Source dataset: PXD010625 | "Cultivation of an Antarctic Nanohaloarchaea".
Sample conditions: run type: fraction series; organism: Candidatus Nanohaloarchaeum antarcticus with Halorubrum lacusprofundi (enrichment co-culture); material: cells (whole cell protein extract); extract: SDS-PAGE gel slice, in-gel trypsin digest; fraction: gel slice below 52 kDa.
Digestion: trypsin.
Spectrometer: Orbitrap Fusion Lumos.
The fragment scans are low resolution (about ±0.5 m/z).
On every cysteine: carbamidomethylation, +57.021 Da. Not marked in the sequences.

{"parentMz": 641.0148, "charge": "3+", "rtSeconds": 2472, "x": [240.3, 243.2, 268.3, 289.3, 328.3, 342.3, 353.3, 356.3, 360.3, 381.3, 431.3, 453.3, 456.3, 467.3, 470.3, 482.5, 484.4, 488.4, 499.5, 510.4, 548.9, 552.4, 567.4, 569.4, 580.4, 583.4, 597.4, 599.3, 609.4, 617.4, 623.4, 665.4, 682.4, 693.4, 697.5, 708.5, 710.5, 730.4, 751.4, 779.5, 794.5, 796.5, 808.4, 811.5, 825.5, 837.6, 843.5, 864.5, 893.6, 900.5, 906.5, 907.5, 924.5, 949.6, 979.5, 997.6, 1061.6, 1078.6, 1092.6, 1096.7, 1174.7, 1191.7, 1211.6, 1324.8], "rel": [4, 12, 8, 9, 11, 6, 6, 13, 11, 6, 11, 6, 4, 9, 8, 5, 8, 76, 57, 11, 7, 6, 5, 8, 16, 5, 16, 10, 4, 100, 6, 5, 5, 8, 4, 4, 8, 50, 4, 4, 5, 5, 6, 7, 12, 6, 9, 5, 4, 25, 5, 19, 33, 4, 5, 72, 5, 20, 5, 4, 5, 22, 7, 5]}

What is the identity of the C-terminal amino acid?
Residue: arginine (R).

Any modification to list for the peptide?
The answer is no.

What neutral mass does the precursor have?
Result 1920.023 Da; calc: (m/z − 1.00728) × 3.

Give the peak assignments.
243.2: b3
289.3: y3
328.3: a4
342.3: y4-H2O
356.3: b4
360.3: y4
431.3: y5
456.3: a5
467.3: b5-NH3
470.3: y6-H2O
484.4: b5
488.4: y6
499.5: y11++
548.9: y12++
569.4: a6
580.4: b6-NH3
597.4: b6
599.3: y7-H2O
617.4: y7
693.4: b7-NH3
708.5: b14-H2O++
710.5: b7
730.4: y8
825.5: b8
843.5: y9
900.5: y10
906.5: b9-H2O
907.5: b9-NH3
924.5: b9
997.6: y11
1061.6: b11-NH3
1078.6: b11
1096.7: y12
1174.7: b12-NH3
1191.7: b12
1211.6: y13
1324.8: y14

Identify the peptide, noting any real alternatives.
GANIQILDVPGLIEGAAGGR [fairly confident]

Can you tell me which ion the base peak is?
The peak at m/z 617.4 is assigned to y7, which represents the last 7 residues (EGAAGGR), charge 1+.

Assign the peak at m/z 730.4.
Ion: y8. m/z: 730.4. Corresponds to the last 8 residues (IEGAAGGR), charge 1+.